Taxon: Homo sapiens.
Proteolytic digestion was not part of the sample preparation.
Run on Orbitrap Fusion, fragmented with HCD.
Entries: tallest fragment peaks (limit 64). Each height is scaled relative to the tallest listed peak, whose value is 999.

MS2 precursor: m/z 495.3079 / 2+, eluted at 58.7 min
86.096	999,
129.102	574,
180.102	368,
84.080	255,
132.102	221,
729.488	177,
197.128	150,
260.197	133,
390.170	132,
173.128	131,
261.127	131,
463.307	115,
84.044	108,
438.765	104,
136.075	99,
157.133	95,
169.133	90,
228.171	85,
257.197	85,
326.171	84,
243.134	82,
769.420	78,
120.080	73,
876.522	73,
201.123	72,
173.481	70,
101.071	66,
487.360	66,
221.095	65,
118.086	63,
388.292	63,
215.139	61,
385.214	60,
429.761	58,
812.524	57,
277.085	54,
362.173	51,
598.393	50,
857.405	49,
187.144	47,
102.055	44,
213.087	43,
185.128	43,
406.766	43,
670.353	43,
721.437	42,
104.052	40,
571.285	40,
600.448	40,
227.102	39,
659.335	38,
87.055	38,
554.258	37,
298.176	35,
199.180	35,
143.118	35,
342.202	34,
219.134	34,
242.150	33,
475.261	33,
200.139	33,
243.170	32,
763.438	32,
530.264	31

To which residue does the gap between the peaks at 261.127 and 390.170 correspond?
They sit 129.043 apart, and that matches glutamate (E) (residue mass 129.043).

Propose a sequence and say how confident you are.
LM[+15.9949]EIVKKL - firm

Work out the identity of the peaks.
132.10 y1 | 260.20 y2 | 388.29 y3 | 487.36 y4 | 600.45 y5 | 729.49 y6 | 876.52 y7 | 438.77 y7 2+ | 261.13 b2 | 390.17 b3 | 429.76 b7 2+ | 243.17 y2-NH3 | 812.52 y7-CH4SO | 406.77 y7-CH4SO 2+ | 197.13 b2-CH4SO | 326.17 b3-CH4SO | 362.17 a3 | 463.31 p-CH4SO 2+ | 342.20 int EIV | 84.04 imm E-H2O | 84.08 imm K-NH3 | 86.10 imm L/I | 102.06 imm E | 104.05 imm M

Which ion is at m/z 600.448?
m/z 600.448 = y5; the last 5 residues (IVKKL), charge 1+.